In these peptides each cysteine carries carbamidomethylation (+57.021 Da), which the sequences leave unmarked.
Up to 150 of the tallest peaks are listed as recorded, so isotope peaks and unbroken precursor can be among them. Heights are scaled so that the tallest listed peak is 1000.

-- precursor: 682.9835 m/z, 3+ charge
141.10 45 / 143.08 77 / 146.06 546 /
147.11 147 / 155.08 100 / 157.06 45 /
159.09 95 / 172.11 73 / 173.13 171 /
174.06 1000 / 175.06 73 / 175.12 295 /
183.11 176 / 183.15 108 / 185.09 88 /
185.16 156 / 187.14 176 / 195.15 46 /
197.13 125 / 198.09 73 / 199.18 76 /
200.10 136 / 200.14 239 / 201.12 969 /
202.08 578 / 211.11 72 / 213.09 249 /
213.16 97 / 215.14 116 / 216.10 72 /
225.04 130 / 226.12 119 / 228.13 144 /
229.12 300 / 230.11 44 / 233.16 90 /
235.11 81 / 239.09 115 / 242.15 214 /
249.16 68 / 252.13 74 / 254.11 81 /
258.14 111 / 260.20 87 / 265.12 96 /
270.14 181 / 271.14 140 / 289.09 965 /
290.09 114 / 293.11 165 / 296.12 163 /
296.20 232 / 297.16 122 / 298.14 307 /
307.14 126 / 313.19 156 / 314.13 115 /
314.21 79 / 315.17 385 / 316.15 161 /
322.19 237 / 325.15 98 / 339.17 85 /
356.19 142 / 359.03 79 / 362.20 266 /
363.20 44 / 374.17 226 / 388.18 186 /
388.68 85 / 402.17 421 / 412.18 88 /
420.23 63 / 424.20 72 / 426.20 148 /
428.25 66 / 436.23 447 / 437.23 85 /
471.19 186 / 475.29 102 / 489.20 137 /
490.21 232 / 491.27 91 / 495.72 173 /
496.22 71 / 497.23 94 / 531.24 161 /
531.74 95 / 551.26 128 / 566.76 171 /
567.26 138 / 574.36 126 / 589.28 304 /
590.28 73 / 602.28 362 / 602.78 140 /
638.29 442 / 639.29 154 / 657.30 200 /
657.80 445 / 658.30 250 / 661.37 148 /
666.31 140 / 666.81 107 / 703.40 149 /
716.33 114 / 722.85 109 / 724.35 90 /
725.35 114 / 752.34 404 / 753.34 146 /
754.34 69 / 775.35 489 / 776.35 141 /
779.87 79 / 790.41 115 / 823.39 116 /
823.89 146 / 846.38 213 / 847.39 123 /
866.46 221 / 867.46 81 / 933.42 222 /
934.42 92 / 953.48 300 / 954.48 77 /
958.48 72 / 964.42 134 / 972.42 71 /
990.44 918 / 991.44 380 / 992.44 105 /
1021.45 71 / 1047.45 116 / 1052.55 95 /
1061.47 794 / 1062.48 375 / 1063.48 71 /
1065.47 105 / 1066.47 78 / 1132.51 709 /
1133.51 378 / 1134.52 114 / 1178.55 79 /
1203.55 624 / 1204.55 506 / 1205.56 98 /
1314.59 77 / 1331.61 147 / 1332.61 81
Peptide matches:
1. [+42.0106]-MDLSNLQAAAGSAHSDNFR [99%]
Calculated mass: 2045.9225 Da; Share of listed intensity explained: 70%; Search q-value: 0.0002; Protein: Large ribosomal subunit protein uL15 (rplO, C7GCY5); Location: 1-19; Protein's organism: Roseburia intestinalis; Observed mass: 2045.929 Da
Identified fragments:
175.12 → y1 +R
322.19 → y2 +F
436.23 → y3 +N
551.26 → y4 +D
638.29 → y5 +S
775.35 → y6 +H
388.18 → y6++
846.38 → y7 +A
933.42 → y8 +S
990.44 → y9 +G
495.72 → y9++
1061.47 → y10 +A
531.24 → y10++
1132.51 → y11 +A
566.76 → y11++
1203.55 → y12 +A
602.28 → y12++
1331.61 → y13 +Q
666.31 → y13++
722.85 → y14++ +L
779.87 → y15++ +N
823.39 → y16++ +S
174.06 → b1 +[+42.0106]-M
289.09 → b2 +D
402.17 → b3 +L
489.20 → b4 +S
716.33 → b6 +NL
972.42 → y9-H2O
1314.59 → y13-NH3
657.30 → y13-H2O++
657.80 → y13-NH3++
471.19 → b4-H2O
146.06 → a1
374.17 → a3
143.08 → int. AA
172.11 → int. QA-CO
173.13 → int. LS-CO
183.11 → int. LS-H2O
198.09 → int. AGS-H2O
200.10 → int. QA
200.14 → int. NL-CO
201.12 → int. LS
202.08 → int. SN
216.10 → int. AGS
228.13 → int. NL
229.12 → int. DL
242.15 → int. LQ
271.14 → int. QAA
297.16 → int. LSN-H2O
298.14 → int. DLS-H2O
313.19 → int. LQA
315.17 → int. LSN
316.15 → int. DLS
356.19 → int. NLQ
428.25 → int. LSNL
175.06 → b1 13C
290.09 → b2 13C
388.68 → y6++ 13C
437.23 → y3 13C
496.22 → y9++ 13C
531.74 → y10++ 13C
567.26 → y11++ 13C
602.78 → y12++ 13C
639.29 → y5 13C
658.30 → y13-NH3++ 13C
666.81 → y13++ 13C
776.35 → y6 13C
823.89 → y16++ 13C
847.39 → y7 13C
934.42 → y8 13C
991.44 → y9 13C
992.44 → y9 13C2
1062.48 → y10 13C
1063.48 → y10 13C2
1133.51 → y11 13C
1134.52 → y11 13C2
1204.55 → y12 13C
1205.56 → y12 13C2
1332.61 → y13 13C

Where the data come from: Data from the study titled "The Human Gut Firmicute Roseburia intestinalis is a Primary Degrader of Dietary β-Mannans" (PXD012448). organism=Roseburia intestinalis L1-82. Sample conditions: strain: L1-82; genome: PRJNA30005; medium: YCFA with 0.5% acetylated galactoglucomannan; time: mid-exponential phase. For digestion, trypsin was used. Instrument used: Q Exactive. Fragmentation used: HCD.